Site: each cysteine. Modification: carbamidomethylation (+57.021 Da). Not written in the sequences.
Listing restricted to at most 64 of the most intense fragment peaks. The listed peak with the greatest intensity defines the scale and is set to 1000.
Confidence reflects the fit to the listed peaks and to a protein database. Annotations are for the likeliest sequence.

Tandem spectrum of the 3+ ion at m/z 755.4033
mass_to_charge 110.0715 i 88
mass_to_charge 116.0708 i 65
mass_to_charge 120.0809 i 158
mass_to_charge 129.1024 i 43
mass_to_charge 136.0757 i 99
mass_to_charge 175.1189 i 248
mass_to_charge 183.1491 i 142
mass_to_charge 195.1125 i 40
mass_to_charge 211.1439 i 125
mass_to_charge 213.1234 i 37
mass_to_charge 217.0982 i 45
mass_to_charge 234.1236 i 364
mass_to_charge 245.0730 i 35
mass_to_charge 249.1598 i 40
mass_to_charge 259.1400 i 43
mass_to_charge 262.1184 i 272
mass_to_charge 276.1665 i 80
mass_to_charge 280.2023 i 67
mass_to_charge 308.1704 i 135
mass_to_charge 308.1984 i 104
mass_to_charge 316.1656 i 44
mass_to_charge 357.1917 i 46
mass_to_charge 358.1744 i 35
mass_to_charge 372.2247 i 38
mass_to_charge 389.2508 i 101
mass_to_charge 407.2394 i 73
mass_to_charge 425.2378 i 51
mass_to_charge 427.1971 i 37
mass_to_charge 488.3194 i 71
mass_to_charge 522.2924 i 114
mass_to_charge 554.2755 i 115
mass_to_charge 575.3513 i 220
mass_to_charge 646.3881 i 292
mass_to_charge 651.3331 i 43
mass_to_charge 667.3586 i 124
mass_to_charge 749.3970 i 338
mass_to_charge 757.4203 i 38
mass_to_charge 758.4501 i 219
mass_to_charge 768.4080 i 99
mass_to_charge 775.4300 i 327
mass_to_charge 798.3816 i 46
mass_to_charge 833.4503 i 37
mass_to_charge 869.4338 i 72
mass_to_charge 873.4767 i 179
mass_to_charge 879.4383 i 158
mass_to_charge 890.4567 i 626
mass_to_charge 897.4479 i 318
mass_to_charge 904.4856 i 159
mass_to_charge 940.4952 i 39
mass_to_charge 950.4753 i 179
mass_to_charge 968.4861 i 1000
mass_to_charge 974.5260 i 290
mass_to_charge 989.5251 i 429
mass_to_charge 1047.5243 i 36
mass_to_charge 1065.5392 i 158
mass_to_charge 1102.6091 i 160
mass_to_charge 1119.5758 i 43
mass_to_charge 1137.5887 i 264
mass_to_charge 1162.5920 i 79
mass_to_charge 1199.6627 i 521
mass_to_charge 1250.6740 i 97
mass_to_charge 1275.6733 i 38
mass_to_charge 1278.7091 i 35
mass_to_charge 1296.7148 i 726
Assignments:
175.1189 → y1 +R
276.1665 → y2 +T
389.2508 → y3 +L
488.3194 → y4 +V
575.3513 → y5 +S
646.3881 → y6 +A
775.4300 → y7 +E
890.4567 → y8 +D
989.5251 → y9 +V
1102.6091 → y10 +L
1199.6627 → y11 +P
1296.7148 → y12 +P
308.1704 → b3 +VAH
407.2394 → b4 +V
554.2755 → b5 +M[+15.9949]
667.3586 → b6 +L
768.4080 → b7 +T
897.4479 → b8 +E
968.4861 → b9 +A
1065.5392 → b10 +P
1162.5920 → b11 +P
1275.6733 → b12 +L
259.1400 → y2-NH3
372.2247 → y3-NH3
757.4203 → y7-H2O
1278.7091 → y12-H2O
833.4503 → b8-CH4SO
879.4383 → b8-H2O
904.4856 → b9-CH4SO
950.4753 → b9-H2O
1047.5243 → b10-H2O
940.4952 → a9
749.3970 → p-H2O³⁺
183.1491 → int. PL-CO
195.1125 → int. PP
211.1439 → int. PL
308.1984 → int. PPL
425.2378 → int. PLVD
522.2924 → int. PPLVD
651.3331 → int. PPLVDE
110.0715 → Imm-H
ID: VAHVM[+15.9949]LTEAPPLVDEASVLTR - 99%
Molecular formula: C99H166N26O32S; Calculated monoisotopic mass: 2263.1882 Da; Intensity explained: 75%; Bond coverage: 18 of 20; Neutral mass: 2263.188 Da

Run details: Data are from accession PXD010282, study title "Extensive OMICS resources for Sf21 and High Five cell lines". Species in the dataset: Spodoptera frugiperda and Trichoplusia ni. Conditions of this sample: strain: Sf21; material: cells; extract: tryptic peptides, high pH reversed-phase prefractionated; method: MaxQuant Andromeda peak list, HCD FTMS. Digestion protease: trypsin. Multiply charged fragments may be listed at their singly charged m/z, since the data were charge-deconvoluted.